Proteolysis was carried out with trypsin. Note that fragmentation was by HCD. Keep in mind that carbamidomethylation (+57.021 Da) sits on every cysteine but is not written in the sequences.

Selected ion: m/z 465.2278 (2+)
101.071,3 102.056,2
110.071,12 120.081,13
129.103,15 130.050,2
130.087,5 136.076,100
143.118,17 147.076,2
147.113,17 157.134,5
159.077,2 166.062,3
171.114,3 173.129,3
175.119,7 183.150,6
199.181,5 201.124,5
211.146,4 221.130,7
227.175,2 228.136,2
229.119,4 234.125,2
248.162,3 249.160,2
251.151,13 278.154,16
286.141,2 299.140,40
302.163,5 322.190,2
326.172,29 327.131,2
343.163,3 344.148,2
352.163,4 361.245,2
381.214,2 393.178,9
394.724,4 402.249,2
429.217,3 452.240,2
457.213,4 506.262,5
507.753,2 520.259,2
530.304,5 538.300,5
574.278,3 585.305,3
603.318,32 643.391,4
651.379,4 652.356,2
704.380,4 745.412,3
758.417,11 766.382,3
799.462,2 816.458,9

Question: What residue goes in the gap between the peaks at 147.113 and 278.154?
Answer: A difference of 131.041 is observed; it matches methionine (M), residue mass 131.040.

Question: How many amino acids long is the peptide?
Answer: The peptide is 7 residues long.

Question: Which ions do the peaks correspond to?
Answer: 147.113 y1 +K, 278.154 y2 +M, 393.178 y3 +D, 506.262 y4 +L, 603.318 y5 +P, 302.163 y5^2, 766.382 y6 +Y, 327.131 b2 +YY, 129.103 y1-H2O, 130.087 y1-NH3, 585.305 y5-H2O, 299.140 a2, 183.150 int(PL-CO), 201.124 int(LD-CO), 211.146 int(PL), 229.119 int(LD), 326.172 int(PLD), 457.213 int(PLDM), 136.076 immonium Y

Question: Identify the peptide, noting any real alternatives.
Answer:
- YYPLDMK, probability 0.99
Probable second peptide in the scan: GIDIQNLR [z=2] - 171.114 b2, 175.119 y1, 286.141 b3, 402.249 y3, 530.304 y4, 643.391 y5, 758.417 y6